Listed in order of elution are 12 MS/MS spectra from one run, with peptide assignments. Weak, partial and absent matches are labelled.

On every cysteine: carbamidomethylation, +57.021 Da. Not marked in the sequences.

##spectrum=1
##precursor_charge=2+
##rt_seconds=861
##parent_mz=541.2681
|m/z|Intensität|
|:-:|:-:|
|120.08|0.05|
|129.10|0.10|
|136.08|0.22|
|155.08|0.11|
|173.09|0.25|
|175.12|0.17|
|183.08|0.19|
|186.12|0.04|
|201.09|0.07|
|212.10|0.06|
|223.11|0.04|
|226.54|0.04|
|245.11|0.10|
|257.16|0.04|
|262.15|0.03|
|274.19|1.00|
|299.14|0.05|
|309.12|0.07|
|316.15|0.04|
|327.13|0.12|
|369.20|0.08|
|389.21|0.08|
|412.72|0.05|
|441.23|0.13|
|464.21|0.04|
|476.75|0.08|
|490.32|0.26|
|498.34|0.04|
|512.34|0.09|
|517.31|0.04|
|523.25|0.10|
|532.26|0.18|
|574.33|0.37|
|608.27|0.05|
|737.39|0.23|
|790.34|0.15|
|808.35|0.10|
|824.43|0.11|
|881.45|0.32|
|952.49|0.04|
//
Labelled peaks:
175.12: y1 +R
274.19: y2 +V
389.21: y3 +D
517.31: y4 +K
574.33: y5 +G
737.39: y6 +Y
369.20: y6^2
824.43: y7 +S
412.72: y7^2
881.45: y8 +G
441.23: y8^2
952.49: y9 +A
476.75: y9^2
201.09: b2 +EA
808.35: b8
257.16: y2-17
183.08: b2-18
327.13: b4-18
790.34: b8-18
173.09: a2
532.26: precursor-18^2
186.12: int GK
464.21: int YGKD
136.08: imm. Y
Candidate sequences:
- EAGSYGKDVR (99%)
Monoisotopic mass: 1080.5200 Da | Neutral mass: 1080.522 Da

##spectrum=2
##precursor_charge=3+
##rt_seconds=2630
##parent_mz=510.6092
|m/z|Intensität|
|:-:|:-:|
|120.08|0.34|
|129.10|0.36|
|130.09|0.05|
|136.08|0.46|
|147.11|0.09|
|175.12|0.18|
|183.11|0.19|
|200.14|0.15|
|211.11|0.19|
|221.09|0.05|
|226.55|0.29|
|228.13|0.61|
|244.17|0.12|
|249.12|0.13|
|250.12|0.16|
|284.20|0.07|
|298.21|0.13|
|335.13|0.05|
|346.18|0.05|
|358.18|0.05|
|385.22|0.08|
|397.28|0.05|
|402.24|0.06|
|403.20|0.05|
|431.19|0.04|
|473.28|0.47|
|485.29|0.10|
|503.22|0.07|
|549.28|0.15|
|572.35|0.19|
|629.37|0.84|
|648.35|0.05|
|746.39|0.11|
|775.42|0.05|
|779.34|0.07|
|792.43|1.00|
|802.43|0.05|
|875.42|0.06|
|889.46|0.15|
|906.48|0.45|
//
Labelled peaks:
175.12: y1 +R
549.28: y5
200.14: b2 +AK
648.35: y6-64
183.11: b2-17
572.35: b5-17
629.37: b6-17
136.08: imm. Y
Candidate sequences:
- AKLLYGTAYGGM[Oxidation]IR (60%)
Neutral mass: 1528.806 Da

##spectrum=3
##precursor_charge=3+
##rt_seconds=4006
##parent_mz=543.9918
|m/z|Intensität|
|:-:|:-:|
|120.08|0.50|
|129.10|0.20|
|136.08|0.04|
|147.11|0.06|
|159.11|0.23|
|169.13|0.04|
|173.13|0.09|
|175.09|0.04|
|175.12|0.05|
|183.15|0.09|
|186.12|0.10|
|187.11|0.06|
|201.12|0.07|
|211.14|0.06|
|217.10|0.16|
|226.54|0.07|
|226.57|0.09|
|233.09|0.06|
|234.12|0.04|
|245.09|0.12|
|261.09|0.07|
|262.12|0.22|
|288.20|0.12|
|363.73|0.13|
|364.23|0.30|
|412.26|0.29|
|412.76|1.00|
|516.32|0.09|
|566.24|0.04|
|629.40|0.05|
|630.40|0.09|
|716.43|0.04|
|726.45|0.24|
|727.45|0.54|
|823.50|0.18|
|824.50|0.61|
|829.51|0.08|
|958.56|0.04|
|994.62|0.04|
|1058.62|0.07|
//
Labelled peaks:
147.11: y1 +K
1058.62: y9
187.11: b2 +SV
129.10: y1-18
994.62: y9-64
159.11: a2
Candidate sequences:
- SVTVGKPLSM[Oxidation]LLLQK (60%)
Neutral mass: 1628.954 Da
Apparently also in the isolation window: FNPPIVELR (2+, m/z 542.81): y1 175.12, b2 262.12, y2 288.20, y4 516.32, y5 629.40, y6 726.45, y7 823.50

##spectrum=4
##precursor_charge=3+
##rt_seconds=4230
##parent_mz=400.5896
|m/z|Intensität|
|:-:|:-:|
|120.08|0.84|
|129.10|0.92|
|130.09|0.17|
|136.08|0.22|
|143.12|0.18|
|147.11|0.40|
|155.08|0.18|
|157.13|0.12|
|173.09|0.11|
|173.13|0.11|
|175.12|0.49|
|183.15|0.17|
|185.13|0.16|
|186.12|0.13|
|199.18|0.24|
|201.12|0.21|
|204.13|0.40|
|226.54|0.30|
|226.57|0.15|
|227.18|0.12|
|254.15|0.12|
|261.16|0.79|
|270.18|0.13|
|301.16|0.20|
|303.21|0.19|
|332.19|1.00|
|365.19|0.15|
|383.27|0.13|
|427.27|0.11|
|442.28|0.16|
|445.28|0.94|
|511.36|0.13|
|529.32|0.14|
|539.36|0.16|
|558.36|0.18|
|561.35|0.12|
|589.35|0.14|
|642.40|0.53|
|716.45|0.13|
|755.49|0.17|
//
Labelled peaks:
147.11: y1 +K
204.13: y2 +G
261.16: y3 +G
332.19: y4 +A
445.28: y5 +L
558.36: y6 +I
529.32: b5
642.40: b6 +L
755.49: b7 +I
129.10: y1-18
130.09: y1-17
186.12: y2-18
157.13: int LA-28
185.13: int LA
199.18: int LI-28
227.18: int LI
Candidate sequences:
- MKVLGLILAGGK (99%)
Monoisotopic mass: 1198.7472 Da | Neutral mass: 1198.747 Da

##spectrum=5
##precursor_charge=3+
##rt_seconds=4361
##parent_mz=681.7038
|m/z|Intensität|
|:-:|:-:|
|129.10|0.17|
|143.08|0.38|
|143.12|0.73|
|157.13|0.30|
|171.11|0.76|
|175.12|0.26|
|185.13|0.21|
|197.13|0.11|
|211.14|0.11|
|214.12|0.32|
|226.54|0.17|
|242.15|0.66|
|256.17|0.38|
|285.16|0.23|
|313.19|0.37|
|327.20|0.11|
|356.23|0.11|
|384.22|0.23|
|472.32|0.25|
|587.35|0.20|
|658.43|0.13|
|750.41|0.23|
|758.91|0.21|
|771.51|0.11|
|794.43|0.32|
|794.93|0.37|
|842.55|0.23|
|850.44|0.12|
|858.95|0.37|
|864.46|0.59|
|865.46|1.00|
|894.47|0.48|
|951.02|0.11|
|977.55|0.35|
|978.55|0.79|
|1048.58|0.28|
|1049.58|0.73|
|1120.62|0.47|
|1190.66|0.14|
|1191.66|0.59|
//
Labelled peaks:
658.43: y5
771.51: y6 +I
842.55: y7 +A
758.91: y13^2
794.43: y14^2 +A
858.95: y15^2 +E
894.47: y16^2 +A
951.02: y17^2 +L
143.08: b2 +AA
256.17: b3 +L
327.20: b4 +A
129.10: y1-18
850.44: y15-17^2
794.93: y14^2+i
Candidate sequences:
- AALAEANGDMEKAIEILRK (90%)
Monoisotopic mass: 2042.0830 Da | Neutral mass: 2042.090 Da
Apparently also in the isolation window: AVAAAINYDALIR (2+, m/z 680.88): b2 171.11, y1 175.12, b3 242.15, b4 313.19, b5 384.22, y4 472.32, y5 587.35, y6 750.41, y7 864.46, y8 977.55, y9 1048.58, y11 1190.66

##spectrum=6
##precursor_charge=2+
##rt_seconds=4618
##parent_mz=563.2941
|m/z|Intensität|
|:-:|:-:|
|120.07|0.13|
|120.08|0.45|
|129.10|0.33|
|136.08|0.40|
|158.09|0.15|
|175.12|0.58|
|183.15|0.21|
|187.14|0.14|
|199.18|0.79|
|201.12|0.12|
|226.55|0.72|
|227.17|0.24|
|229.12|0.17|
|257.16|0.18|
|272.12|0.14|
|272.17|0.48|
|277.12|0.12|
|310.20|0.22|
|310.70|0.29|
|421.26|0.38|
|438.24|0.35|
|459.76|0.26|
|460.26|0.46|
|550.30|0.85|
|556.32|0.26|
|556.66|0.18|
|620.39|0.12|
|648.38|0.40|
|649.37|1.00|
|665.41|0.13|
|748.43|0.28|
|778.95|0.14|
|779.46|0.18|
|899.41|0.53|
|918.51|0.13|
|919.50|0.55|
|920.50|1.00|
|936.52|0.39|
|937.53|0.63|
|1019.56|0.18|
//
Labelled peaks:
899.41: y7
227.17: b2 +II
129.10: y1-18
199.18: a2
120.08: imm. F
Candidate sequences:
- IIFFDDVEK (60%)
Neutral mass: 1124.574 Da
Apparently also in the isolation window: QGIRPIVGDVVEFVR (3+, m/z 561.99): y1 175.12, y3 421.26, y4 550.30, y5 649.37, b6 665.41, y6 748.43, b9 936.52

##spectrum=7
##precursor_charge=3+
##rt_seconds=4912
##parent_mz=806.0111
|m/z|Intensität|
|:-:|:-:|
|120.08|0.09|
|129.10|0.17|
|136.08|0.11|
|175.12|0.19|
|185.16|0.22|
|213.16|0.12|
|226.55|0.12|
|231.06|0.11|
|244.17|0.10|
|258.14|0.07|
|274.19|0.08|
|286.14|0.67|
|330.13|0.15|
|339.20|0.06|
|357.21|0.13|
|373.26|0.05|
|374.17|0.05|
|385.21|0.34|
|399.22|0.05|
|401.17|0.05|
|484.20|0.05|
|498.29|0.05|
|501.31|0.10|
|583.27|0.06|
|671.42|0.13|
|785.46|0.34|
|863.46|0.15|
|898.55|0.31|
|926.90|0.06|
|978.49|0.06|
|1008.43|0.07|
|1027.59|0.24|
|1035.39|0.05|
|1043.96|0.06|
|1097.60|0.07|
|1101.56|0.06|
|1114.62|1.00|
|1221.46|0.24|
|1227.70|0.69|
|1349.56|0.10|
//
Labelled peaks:
175.12: y1 +R
1221.46: y9
1349.56: y10 +K
926.90: y15^2
1008.43: y16^2 +Y
1043.96: y17^2 +A
231.06: b2 +DD
330.13: b3 +V
401.17: b4 +A
120.08: imm. F
136.08: imm. Y
Candidate sequences:
- DDVAYGFDALKGEYCNMYER (90%)
Monoisotopic mass: 2415.0147 Da | Neutral mass: 2415.011 Da

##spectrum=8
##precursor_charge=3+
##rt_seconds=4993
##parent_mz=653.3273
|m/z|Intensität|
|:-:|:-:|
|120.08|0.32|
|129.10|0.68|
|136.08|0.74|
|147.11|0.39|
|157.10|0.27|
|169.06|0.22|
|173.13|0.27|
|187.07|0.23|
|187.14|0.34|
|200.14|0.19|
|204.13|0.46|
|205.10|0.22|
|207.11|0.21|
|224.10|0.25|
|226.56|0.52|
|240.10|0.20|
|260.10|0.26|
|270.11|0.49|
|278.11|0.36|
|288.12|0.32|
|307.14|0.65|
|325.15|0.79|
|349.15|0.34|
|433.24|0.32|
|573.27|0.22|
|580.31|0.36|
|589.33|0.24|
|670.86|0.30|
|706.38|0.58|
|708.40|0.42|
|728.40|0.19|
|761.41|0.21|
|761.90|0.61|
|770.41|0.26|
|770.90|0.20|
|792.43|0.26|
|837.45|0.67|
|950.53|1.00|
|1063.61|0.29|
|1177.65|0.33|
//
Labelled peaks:
147.11: y1 +K
204.13: y2 +G
433.24: y4 +TQ
580.31: y5 +F
708.40: y6 +K
837.45: y7 +E
950.53: y8 +L
1063.61: y9 +I
1177.65: y10 +N
589.33: y10^2
670.86: y11^2 +Y
706.38: y12^2 +A
770.41: y13^2 +Q
187.07: b2 +EG
288.12: b3 +T
129.10: y1-18
761.41: y13-18^2
761.90: y13-17^2
169.06: b2-18
270.11: b3-18
260.10: int MQ
278.11: int YN
349.15: int AYN
120.08: imm. F
136.08: imm. Y
Candidate sequences:
- EGTMQAYNILEKFTQGK (99%)
Monoisotopic mass: 1956.9615 Da | Neutral mass: 1956.960 Da

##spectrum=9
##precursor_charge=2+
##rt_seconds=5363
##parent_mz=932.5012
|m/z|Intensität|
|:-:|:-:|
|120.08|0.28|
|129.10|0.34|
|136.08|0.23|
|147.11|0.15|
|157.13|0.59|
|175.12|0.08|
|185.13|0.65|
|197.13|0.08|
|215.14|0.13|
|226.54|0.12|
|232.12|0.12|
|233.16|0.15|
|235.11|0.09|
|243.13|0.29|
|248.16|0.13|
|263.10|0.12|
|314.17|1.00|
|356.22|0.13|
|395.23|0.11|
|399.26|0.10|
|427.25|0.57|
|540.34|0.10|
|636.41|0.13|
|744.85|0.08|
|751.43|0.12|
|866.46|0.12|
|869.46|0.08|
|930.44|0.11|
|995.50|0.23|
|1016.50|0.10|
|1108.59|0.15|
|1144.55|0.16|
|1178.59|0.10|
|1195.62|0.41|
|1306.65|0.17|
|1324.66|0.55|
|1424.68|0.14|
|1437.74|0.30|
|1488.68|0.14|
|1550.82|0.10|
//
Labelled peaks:
147.11: y1 +K
248.16: y2 +T
395.23: y3 +F
636.41: y5 +KL
751.43: y6 +D
866.46: y7 +D
995.50: y8 +E
1108.59: y9 +L
1195.62: y10 +S
1324.66: y11 +E
1437.74: y12 +I
1550.82: y13 +L
185.13: b2 +AI
314.17: b3 +E
427.25: b4 +L
540.34: b5 +I
129.10: y1-18
1178.59: y10-17
1306.65: y11-18
157.13: a2
399.26: a4
215.14: int IE-28
243.13: int IE
356.22: int IEL
120.08: imm. F
Candidate sequences:
- AIELIESLEDDKLFTK (99%)
Monoisotopic mass: 1862.9877 Da | Neutral mass: 1862.988 Da

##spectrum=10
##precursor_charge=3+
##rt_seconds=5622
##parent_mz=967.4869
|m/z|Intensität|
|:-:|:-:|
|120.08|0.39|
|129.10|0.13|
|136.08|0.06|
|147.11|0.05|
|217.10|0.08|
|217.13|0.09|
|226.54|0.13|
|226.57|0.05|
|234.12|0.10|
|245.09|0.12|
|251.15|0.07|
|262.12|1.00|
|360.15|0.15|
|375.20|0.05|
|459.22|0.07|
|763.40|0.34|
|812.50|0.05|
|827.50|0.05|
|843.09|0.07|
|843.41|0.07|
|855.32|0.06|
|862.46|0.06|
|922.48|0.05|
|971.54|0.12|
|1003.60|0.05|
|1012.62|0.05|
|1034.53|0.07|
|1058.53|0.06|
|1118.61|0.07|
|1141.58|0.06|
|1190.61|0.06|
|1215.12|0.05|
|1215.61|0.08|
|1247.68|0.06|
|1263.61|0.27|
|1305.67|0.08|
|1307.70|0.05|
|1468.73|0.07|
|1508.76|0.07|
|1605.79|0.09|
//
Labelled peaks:
147.11: y1 +K
763.40: y6
862.46: y7 +V
1305.67: y11
1468.73: y12 +Y
1605.79: y13 +H
1034.53: y17^2
1141.58: y19^2 +DV
262.12: b2 +FN
375.20: b3 +I
129.10: y1-18
245.09: b2-17
234.12: a2
360.15: int PFD
459.22: int PFDV
120.08: imm. F
136.08: imm. Y
Candidate sequences:
- FNIPFDVSLYVHYDAEKVPENLYK (90%)
Monoisotopic mass: 2899.4432 Da | Neutral mass: 2899.439 Da

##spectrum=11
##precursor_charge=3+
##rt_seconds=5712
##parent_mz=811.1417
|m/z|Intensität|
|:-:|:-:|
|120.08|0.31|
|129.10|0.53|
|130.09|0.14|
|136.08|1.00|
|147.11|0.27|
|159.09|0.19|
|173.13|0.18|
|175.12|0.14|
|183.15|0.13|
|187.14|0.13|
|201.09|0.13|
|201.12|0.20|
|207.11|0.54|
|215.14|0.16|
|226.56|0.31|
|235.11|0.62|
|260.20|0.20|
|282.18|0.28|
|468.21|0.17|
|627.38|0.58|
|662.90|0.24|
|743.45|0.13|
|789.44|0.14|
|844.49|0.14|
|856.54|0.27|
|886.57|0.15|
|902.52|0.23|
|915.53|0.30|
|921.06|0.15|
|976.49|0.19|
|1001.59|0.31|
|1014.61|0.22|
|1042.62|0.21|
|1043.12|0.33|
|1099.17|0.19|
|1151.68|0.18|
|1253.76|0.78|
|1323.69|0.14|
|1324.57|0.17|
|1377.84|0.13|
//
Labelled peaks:
147.11: y1 +K
260.20: y2 +L
886.57: y8
1014.61: y9 +Q
1151.68: y10 +H
1377.84: y12 +LL
921.06: y16^2
1042.62: y19^2 +GSV
1099.17: y20^2 +L
235.11: b2 +YA
129.10: y1-18
130.09: y1-17
207.11: a2
136.08: imm. Y
1043.12: y19^2+i
Candidate sequences:
- YALGSVLNHVLLHQTIIGLELK (90%)
Monoisotopic mass: 2430.3999 Da | Neutral mass: 2430.403 Da

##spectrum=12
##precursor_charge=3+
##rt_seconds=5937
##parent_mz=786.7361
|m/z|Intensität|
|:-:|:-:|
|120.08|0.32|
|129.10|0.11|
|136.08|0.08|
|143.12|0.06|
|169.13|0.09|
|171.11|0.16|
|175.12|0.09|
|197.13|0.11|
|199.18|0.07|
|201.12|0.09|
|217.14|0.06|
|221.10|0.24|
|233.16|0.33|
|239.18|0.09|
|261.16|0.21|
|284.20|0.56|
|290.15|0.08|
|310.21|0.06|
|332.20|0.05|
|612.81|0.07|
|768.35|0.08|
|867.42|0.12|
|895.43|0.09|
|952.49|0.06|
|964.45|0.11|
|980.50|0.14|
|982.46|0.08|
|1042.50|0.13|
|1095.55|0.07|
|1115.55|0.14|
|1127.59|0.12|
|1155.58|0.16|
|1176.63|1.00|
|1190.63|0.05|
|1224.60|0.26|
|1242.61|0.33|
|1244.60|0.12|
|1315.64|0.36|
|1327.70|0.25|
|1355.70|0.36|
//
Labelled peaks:
175.12: y1 +R
290.15: y2 +D
1115.55: y20^2
120.08: imm. F
Candidate sequences:
- QGIQLLGMMTEAIHTPFLSDR (60%)
Neutral mass: 2357.186 Da

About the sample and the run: The origin of the sample is Fervidobacterium pennivorans DSM 9078. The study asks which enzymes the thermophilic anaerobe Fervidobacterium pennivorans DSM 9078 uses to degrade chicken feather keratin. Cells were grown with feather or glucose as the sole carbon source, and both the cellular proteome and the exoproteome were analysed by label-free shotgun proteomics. Sample conditions: strain: DSM 9078; genome: CP003260. Proteins were subjected to digestion with trypsin. The measurements were made on Orbitrap Exploris 480.